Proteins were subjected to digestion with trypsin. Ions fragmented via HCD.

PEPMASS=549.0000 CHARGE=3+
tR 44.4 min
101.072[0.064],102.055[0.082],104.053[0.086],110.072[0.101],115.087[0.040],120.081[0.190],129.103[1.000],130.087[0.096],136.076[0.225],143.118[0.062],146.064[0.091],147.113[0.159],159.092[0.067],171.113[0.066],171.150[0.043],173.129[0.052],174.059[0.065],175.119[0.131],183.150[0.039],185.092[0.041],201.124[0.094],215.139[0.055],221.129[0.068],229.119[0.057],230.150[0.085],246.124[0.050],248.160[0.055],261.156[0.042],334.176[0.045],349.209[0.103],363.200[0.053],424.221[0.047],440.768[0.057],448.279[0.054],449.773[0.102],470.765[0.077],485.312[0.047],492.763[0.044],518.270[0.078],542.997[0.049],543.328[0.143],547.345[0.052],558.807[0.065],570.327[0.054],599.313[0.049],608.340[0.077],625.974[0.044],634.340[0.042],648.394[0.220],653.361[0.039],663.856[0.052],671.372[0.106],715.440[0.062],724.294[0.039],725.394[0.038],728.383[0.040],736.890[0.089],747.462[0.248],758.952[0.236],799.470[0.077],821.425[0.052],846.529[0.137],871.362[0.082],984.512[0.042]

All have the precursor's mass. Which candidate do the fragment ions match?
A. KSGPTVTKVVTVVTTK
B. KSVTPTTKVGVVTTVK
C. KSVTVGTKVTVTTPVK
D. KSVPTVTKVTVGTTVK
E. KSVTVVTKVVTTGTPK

A, peptide KSGPTVTKVVTVVTTK. Counting the matched b and y ions gives 14 for A, 5 for B, 3 for C, 4 for D and 3 for E.

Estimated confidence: confident
Fragment annotation:
129.103,y1-H2O
130.087,y1-NH3
147.113,y1
230.150,y2-H2O
248.160,y2
349.209,y3
440.768,b9-H2O++
448.279,y4
449.773,b9++
542.997,precursor-H2O+++
543.328,precursor-NH3+++
547.345,y5
570.327,b6
648.394,y6
653.361,b7-H2O
671.372,b7
715.440,y14++
747.462,y7
758.952,y15++
799.470,b8
846.529,y8